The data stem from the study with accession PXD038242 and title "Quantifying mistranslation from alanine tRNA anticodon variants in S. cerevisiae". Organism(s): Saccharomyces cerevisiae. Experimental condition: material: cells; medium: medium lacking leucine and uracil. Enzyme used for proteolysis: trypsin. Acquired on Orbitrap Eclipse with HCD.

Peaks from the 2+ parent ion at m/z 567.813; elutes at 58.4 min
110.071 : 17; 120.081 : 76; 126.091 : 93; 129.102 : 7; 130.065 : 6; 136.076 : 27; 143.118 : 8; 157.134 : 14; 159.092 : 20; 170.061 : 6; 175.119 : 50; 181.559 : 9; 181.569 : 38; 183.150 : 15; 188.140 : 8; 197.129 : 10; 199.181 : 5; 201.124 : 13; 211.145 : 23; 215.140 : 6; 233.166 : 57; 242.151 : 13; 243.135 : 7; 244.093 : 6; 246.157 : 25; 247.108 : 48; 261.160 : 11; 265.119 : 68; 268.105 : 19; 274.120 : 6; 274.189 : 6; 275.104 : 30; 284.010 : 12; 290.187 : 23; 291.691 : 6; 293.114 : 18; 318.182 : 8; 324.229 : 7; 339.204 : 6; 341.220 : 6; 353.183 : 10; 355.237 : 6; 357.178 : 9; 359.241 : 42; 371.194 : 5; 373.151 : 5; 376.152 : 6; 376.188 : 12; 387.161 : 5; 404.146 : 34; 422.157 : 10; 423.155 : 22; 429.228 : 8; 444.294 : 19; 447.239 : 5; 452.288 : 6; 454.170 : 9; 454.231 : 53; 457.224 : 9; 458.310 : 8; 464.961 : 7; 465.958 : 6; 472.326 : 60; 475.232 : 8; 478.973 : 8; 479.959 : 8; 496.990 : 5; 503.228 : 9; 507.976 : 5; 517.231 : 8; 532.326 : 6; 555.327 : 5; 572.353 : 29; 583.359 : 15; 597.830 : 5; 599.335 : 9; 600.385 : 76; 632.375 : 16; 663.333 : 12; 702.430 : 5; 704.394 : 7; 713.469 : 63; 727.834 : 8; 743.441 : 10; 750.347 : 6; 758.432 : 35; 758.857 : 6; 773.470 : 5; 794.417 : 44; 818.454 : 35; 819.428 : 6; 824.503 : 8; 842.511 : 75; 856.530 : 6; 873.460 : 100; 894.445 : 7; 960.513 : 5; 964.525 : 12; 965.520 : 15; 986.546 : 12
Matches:
#1 EYELQILAR (99%)
Modifications: none | Molecular formula: C51H83N13O16 | Theoretical neutral mass: 1133.6081 Da | Backbone bonds with an ion: 7 of 8 | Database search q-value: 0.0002 | Species: Saccharomyces cerevisiae | Observed mass: 1133.611 Da | Stretches of unproven order: E1-Y2
Annotation: 175.119 y1 +R, 246.157 y2 +A, 359.241 y3 +L, 472.326 y4 +I, 600.385 y5 +Q, 713.469 y6 +L, 842.511 y7 +E, 293.114 b2 +EY, 422.157 b3 +E, 960.513 b8, 583.359 y5-NH3, 824.503 y7-H2O, 275.104 b2-H2O, 404.146 b3-H2O, 517.231 b4-H2O, 265.119 a2, 353.183 internal ELQ-H2O, 355.237 internal LQI, 371.194 internal ELQ, 136.076 imm(Y)